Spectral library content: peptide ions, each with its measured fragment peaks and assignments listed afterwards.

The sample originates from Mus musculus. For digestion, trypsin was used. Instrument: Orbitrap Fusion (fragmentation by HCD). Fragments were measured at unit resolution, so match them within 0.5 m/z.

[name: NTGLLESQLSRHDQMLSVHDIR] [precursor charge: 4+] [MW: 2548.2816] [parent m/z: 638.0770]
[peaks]
129.14 (36) 143.08 (31) 159.00 (18) 171.07 (28) 175.06 (35)[y1]
188.18 (38)[a2] 215.10 (16) 216.05 (52)[b2] 227.17 (14) 270.53 (17)
273.13 (18)[b3] 288.20 (100)[y2] 311.35 (6) 341.18 (9) 358.23 (7)
369.21 (10)[b4-NH3] 385.14 (7)[y3-H2O] 394.72 (6) 403.30 (11)[y3] 476.72 (7)
481.45 (10) 485.57 (7)[y8^2] 487.47 (11) 499.36 (9)[b5] 529.58 (31)
532.59 (14) 540.30 (17)[y4] 541.43 (20) 542.41 (14) 546.34 (13)
622.66 (35) 634.25 (70) 634.97 (41) 683.07 (40) 684.31 (63)[y17^3]
722.17 (68)[y18^3] 722.94 (34) 726.45 (34)[y6 or b13^2] 747.69 (29) 778.82 (46)[y20^3]
779.53 (64) 804.62 (50) 805.52 (31) 819.49 (33) 839.51 (21)[y7]
855.59 (22) 869.21 (50) 918.61 (12) 938.95 (25) 940.07 (10)
961.65 (35)[y16^2] 962.57 (24) 970.48 (12)[y8] 1003.60 (13) 1017.10 (12)[y17-H2O^2]
1024.26 (24) 1026.19 (34)[y17^2] 1027.22 (22) 1087.80 (13) 1119.66 (3)
1121.50 (3) 1137.74 (3) 1145.78 (4) 1213.69 (3)[y10]
How sure: almost certain

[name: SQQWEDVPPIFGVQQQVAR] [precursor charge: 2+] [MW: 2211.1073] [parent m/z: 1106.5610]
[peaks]
129.20 (13) 130.07 (15) 136.10 (22) 157.03 (11) 175.20 (14)[y1]
199.13 (12)[b2-NH3] 226.00 (11) 242.07 (9) 286.83 (9) 298.18 (15)
312.27 (12) 344.17 (21)[b3] 355.06 (9) 398.42 (9) 484.33 (11)
502.07 (11) 503.30 (10) 530.15 (13)[b4] 535.14 (10) 612.02 (12)
658.37 (10) 670.58 (32)[y12^2] 679.46 (13) 711.41 (13)[y6-H2O] 728.82 (14)
739.43 (16) 754.19 (13) 774.35 (18)[b6] 792.51 (12) 838.01 (12)
855.40 (20)[b7-H2O] 873.36 (21)[b7] 877.18 (11) 880.79 (11) 885.53 (20)[y8]
921.21 (9) 928.59 (22) 984.53 (9) 988.63 (15) 999.41 (12)
1032.43 (16) 1050.62 (16) 1056.34 (15) 1071.74 (13) 1076.08 (15)
1083.54 (14) 1134.40 (12) 1154.87 (13) 1162.84 (12) 1197.55 (13)
1209.30 (13) 1214.96 (16) 1227.80 (16) 1228.92 (9) 1242.74 (13)[y11]
1266.38 (17) 1305.94 (13) 1339.81 (100)[y12] 1340.71 (61)[y12 M+1] 1354.73 (10)
1357.60 (15) 1418.36 (12) 1430.65 (9) 1438.76 (10)[y13]
How sure: almost certain

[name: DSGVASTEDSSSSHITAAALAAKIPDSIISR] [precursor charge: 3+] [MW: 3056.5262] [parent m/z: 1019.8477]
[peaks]
129.11 (19) 130.15 (5) 157.04 (6)[y1-H2O] 175.06 (9)[y1 or a2] 185.06 (5)[b2-H2O]
242.04 (32)[b3-H2O] 244.02 (7)[y2-H2O] 260.02 (28)[b3] 313.19 (10) 315.23 (5)
331.15 (39) 359.10 (33)[b4] 360.16 (6)[b4 M+1] 385.28 (5) 412.12 (8)[b5-H2O]
430.16 (26)[b5] 472.17 (5) 499.22 (8)[b6-H2O] 550.45 (5)[y10^2] 568.20 (5)
575.38 (23)[y5] 585.93 (7)[y11^2] 600.20 (6)[b7-H2O] 642.42 (5)[y12^2] 713.54 (6)[y14^2]
787.47 (67)[y7] 788.47 (22)[y7 M+1] 789.42 (7) 799.76 (9)[y16^2] 848.17 (8)
871.06 (10) 877.00 (36)[y26^3] 877.78 (8) 887.83 (8)[b19^2] 888.70 (10)
900.64 (82)[y8] 901.53 (26)[y8 M+1] 913.05 (10) 924.69 (17)[y18^2] 952.63 (16)[y29^3]
981.70 (10)[y30^3] 1014.00 (26)[p-H2O^3] 1055.32 (26)[y21^2] 1098.78 (39)[y22^2] 1099.72 (33)
1135.85 (13)[b24^2] 1136.85 (16) 1156.33 (51)[y23^2] 1157.28 (24) 1170.72 (17)[y11]
1171.65 (10)[y11 M+1] 1211.83 (9)[y24-H2O^2] 1220.87 (48)[y24^2] 1221.76 (21) 1271.37 (61)[y25^2]
1272.36 (29) 1283.80 (9)[y12] 1305.82 (9)[y26-H2O^2] 1314.89 (89)[y26^2] 1315.83 (53)
1341.39 (10)[y27-H2O^2] 1350.43 (100)[y27^2] 1351.30 (45) 1425.82 (6)[y14]
How sure: almost certain

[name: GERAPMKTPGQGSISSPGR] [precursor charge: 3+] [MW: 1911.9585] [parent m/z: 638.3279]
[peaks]
129.17 (16) 147.11 (5) 157.18 (4) 158.15 (4)[y1-NH3] 175.21 (18)[y1]
185.20 (5) 268.02 (4) 272.25 (4) 283.22 (7) 284.18 (4)
285.19 (5) 289.21 (4) 306.23 (5) 329.20 (5)[y3] 343.28 (5)[b3]
376.21 (8) 377.16 (7) 385.74 (5)[b7^2] 416.36 (10)[y4] 418.45 (8)
420.27 (9) 436.37 (23)[b8^2 or y9-NH3^2] 438.18 (30) 473.41 (10)[y10^2] 521.75 (50)[y11^2]
522.45 (31) 530.32 (34) 563.53 (11) 572.47 (17)[y12^2] 590.33 (14)
629.53 (41) 632.71 (100) 633.87 (48) 703.31 (11)[y7] 747.29 (7)
760.38 (23)[y8] 761.38 (8)[y8 M+1] 770.34 (17)[b7] 771.35 (9)[b7 M+1] 804.43 (8)
839.42 (61) 840.41 (24) 853.38 (7)[b8-H2O] 871.39 (22)[b8] 872.53 (12)[b8 M+1]
923.77 (2) 945.43 (9)[y10] 946.47 (3)[y10 M+1] 950.51 (2)[b9-H2O] 961.71 (2)
967.47 (2) 1012.61 (3) 1042.49 (21)[y11] 1043.53 (9)[y11 M+1] 1044.46 (3)
1083.52 (3) 1084.53 (3) 1103.47 (1) 1113.74 (1) 1140.72 (1)
1143.50 (2)[y12] 1144.46 (1)[y12 M+1]
How sure: almost certain

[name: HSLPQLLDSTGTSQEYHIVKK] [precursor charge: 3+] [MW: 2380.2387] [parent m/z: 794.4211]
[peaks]
129.20 (17) 130.21 (8) 147.17 (13)[y1] 159.17 (10) 185.19 (9)
187.16 (9) 201.22 (6) 225.16 (32)[b2] 228.14 (9) 275.26 (14)[y2]
288.20 (7) 290.20 (10) 320.29 (6)[b3-H2O] 338.31 (28)[b3] 339.21 (9)
374.29 (8)[y3] 375.35 (5) 395.37 (7)[b7^2] 475.33 (6) 487.37 (6)[y4]
537.97 (7)[b10-H2O^2] 561.89 (5) 563.34 (14)[b5] 566.10 (7) 567.13 (8)
584.23 (6) 616.83 (10)[y10^2 or b12-H2O^2] 624.41 (8)[y5] 658.51 (13) 676.49 (13)[b6]
688.08 (8) 693.63 (16) 738.97 (20) 761.10 (19) 788.70 (100)[p-H2O^3]
789.50 (19) 804.62 (15) 820.47 (12) 851.09 (7) 852.26 (8)
860.70 (13) 886.27 (10) 904.29 (14) 906.12 (10) 948.12 (12)[b17^2]
949.24 (14) 950.06 (15) 953.75 (14) 1004.66 (16)[b18^2] 1022.70 (67)[y18^2]
1023.59 (32) 1039.96 (18) 1054.20 (19)[b19^2] 1079.33 (28)[y19^2] 1118.15 (7)[b20^2]
1122.88 (24)[y20^2] 1123.66 (12) 1130.46 (8) 1131.60 (15)[y9 or b11-H2O] 1141.21 (16)
1232.57 (4) 1259.49 (6) 1289.70 (11)[y11] 1302.62 (6)
How sure: almost certain